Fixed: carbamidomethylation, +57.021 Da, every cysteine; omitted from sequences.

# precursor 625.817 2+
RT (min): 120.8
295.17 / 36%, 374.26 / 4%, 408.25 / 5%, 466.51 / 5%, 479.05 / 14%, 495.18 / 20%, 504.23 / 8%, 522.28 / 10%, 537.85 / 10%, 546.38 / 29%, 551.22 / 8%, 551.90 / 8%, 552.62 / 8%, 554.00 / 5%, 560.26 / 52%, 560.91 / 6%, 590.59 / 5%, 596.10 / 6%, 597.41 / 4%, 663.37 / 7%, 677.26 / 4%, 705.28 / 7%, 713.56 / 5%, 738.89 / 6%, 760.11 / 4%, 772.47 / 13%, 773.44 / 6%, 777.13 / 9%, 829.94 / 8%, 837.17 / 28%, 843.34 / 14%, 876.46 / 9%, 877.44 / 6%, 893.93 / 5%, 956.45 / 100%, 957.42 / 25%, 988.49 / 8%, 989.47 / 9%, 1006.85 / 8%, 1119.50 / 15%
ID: DFIGHAMALYL
Assignment confidence: confident, 99%
Also possible: none found
Mods: none | Chemical formula: C59H87N13O15S | Calculated mass: 1249.6165 Da | Explained intensity: 49% | Backbone bonds with an ion: 4 of 10 | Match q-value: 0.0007 | Protein match: Probable secretory pathway GDP dissociation inhibitor 1 (gdi1, Q10305) | Precursor neutral mass: 1249.619 Da | Residues whose order the peaks leave open: D1-F2, I3-A8
Peak annotations:
295.17  y2
408.25  y3
988.49  y9
843.34  b8
956.45  b9
1119.50  b10
560.26  b10(2+)
663.37  y6-H2O
957.42  b9 13C

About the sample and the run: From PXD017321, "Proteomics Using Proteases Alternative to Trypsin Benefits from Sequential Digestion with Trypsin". The specimen is from Schizosaccharomyces pombe OY26. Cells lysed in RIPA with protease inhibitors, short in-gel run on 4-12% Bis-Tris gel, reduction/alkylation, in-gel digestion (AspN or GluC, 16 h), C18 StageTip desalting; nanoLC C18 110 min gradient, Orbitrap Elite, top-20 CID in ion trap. enzyme=Asp-N. Mass spectrometer: LTQ Orbitrap Elite. Fragmentation method: CID. Low-resolution MS/MS; allow 0.5 m/z on fragment masses.